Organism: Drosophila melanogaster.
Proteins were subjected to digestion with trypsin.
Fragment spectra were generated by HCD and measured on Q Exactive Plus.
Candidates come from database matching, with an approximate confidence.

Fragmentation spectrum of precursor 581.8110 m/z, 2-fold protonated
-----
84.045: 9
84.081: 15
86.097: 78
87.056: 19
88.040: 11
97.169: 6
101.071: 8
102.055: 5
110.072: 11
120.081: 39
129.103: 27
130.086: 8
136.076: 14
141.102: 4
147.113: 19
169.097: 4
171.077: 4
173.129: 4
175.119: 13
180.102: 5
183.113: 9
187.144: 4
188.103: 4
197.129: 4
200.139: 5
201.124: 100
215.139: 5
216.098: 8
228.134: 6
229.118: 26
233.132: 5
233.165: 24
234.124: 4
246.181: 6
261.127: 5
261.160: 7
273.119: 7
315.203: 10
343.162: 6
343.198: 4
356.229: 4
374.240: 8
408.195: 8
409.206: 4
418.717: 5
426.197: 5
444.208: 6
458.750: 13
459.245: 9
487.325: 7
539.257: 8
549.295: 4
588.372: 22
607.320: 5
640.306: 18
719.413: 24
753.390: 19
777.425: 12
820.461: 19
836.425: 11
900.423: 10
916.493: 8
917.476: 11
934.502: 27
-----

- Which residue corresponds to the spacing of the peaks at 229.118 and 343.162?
  The step is 114.044; asparagine (N) has residue mass 114.043 and matches it.

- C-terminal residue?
  The residue is lysine (K).

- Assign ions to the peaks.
  147.11,y1
246.18,y2
374.24,y3
487.33,y4
588.37,y5
719.41,y6
820.46,y7
934.50,y8
229.12,b2
343.16,b3
444.21,b4
129.10,y1-H2O
130.09,y1-NH3
356.23,y3-H2O
916.49,y8-H2O
917.48,y8-NH3
458.75,y8-H2O++
459.25,y8-NH3++
426.20,b4-H2O
900.42,b8-NH3
88.04,a1
201.12,a2
187.14,int TL-CO
188.10,int NT-CO
197.13,int TL-H2O
200.14,int LN-CO
215.14,int TL
216.10,int NT
228.13,int LN
343.20,int TLQ
84.05,immonium Q-NH3
84.08,immonium K-NH3
86.10,immonium L/I
87.06,immonium N
101.07,immonium Q

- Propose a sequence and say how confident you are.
  DLNTMTLQVK (confident)

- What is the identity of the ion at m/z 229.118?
  Identity of m/z 229.118: b2 - the first 2 residues (DL), charge 1+.

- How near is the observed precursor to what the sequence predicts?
  Error +0.9 ppm vs. calculated m/z 581.8105.

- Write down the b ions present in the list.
  b2, b3 and b4.